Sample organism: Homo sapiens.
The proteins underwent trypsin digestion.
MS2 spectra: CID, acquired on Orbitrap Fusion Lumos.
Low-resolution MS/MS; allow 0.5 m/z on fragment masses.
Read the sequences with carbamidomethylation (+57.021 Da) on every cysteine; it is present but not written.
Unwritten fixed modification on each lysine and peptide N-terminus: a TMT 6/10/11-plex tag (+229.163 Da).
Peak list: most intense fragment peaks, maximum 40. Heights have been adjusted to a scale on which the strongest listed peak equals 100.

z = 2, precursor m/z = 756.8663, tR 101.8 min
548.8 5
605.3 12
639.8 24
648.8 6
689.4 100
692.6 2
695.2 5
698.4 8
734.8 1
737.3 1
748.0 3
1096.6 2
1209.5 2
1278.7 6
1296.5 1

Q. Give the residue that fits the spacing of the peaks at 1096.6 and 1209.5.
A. Difference 112.9, in line with leucine or isoleucine (L/I) (residue mass 113.1).

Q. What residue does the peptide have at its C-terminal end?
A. Valine, i.e. V.

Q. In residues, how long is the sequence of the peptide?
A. 11 residues in total.

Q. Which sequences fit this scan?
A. MPCAEDYLSVV
Assignment confidence: confident, 99%

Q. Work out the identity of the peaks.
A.
b4: 689.4
y6: 695.2
prec-H2O 2+: 748.0
b7: 1096.6
b8: 1209.5
b9-H2O: 1278.7
b9: 1296.5

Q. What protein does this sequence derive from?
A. Albumin (ALB, P02768), residues 470 to 480.

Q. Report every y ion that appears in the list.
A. y6.

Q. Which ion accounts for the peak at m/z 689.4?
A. You are looking at b4 at m/z 689.4, which corresponds to the first 4 residues (MPCA), charge 1+.